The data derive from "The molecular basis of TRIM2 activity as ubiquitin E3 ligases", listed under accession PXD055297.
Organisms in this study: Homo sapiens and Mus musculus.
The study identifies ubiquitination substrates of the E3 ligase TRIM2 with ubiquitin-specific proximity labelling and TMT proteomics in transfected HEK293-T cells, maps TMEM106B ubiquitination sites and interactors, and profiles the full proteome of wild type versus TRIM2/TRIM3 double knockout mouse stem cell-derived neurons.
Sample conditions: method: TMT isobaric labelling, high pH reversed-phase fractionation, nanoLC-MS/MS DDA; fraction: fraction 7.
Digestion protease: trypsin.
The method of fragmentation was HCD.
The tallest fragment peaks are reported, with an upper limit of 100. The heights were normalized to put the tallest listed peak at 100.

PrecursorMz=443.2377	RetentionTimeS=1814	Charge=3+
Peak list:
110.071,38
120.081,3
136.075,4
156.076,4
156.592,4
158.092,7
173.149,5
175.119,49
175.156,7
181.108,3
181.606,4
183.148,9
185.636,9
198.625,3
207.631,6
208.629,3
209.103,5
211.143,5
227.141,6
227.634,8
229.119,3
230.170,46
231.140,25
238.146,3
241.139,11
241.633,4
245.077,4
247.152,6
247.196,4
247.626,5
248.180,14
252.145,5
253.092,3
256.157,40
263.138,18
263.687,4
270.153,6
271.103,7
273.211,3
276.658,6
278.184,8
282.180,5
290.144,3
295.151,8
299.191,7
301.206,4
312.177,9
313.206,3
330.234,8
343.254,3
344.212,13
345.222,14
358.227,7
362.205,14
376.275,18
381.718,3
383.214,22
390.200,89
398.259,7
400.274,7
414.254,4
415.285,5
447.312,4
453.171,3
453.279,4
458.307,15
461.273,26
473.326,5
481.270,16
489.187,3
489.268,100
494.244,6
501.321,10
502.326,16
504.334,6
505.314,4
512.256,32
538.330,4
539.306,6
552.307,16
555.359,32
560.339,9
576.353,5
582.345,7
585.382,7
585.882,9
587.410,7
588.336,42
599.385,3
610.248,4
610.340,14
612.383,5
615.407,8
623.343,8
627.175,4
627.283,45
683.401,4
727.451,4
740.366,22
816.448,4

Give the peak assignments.
175.119 → y1 +R
312.177 → y2 +H
156.592 → y2^2+
383.214 → y3 +A
512.256 → y4 +E
627.283 → y5 +D
740.366 → y6 +I
390.200 → b1 +[TMT6plex]-C[Carbamidomethyl]
489.268 → b2 +V
588.336 → b3 +V
816.448 → b5 +ID
158.092 → y1-17
295.151 → y2-17
494.244 → y4-18
247.626 → y4-18^2+
362.205 → a1
461.273 → a2
560.339 → a3
181.108 → int AH-28
209.103 → int AH
229.119 → int ID
245.077 → int DE
453.171 → int DEAH
110.071 → immonium H
230.170 → cleaved tag

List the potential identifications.
[TMT6plex]-C[Carbamidomethyl]VVIDEAHR
Est. probability: 99%

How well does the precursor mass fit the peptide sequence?
By calculation the m/z is 443.2378, which means an error of -0.3 ppm.

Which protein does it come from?
Chromodomain-helicase-DNA-binding protein 7 (CHD7, Q9P2D1, Homo sapiens), residues 1101 to 1109 (not unique: other genes encoding it, 1).

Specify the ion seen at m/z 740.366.
That peak, m/z 740.366, is y6: the last 6 residues (IDEAHR), charge 1+.

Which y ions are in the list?
y1, y2, y3, y4, y5 and y6.